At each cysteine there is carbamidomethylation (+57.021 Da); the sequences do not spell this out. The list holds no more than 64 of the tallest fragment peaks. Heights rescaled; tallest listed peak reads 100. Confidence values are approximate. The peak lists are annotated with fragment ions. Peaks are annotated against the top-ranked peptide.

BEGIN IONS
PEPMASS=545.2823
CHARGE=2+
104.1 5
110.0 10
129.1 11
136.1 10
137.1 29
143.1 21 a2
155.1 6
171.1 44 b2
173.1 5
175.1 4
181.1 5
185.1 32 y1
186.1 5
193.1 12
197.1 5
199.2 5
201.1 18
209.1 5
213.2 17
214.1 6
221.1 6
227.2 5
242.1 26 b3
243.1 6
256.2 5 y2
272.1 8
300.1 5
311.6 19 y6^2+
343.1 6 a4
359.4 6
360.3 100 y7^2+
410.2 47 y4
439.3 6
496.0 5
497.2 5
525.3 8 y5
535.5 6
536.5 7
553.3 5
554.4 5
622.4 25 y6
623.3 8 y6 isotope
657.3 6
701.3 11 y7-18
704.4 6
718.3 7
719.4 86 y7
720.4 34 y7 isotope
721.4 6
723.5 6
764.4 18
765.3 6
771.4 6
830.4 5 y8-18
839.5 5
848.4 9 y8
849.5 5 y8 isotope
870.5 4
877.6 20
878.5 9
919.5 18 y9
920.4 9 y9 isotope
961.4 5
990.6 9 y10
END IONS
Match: VAAEPPDGPAR(+10), probability 0.99
Mods: a heavy SILAC label on R11 | Share of listed intensity explained: 61% | Bond coverage: 9 of 10 | Source protein: Protein downstream neighbor of Son (DONSON, Q9NYP3) | Protein positions: 89-99 | Species: Homo sapiens | Observed mass: 1088.550 Da | Residues the ladder does not order: G8-P9

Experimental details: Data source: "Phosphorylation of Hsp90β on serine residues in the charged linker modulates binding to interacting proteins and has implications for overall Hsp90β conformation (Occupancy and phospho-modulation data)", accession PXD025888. The sample was taken from Homo sapiens. Source instrument: Orbitrap Fusion. MS2 resolution: low (0.5 m/z tolerance).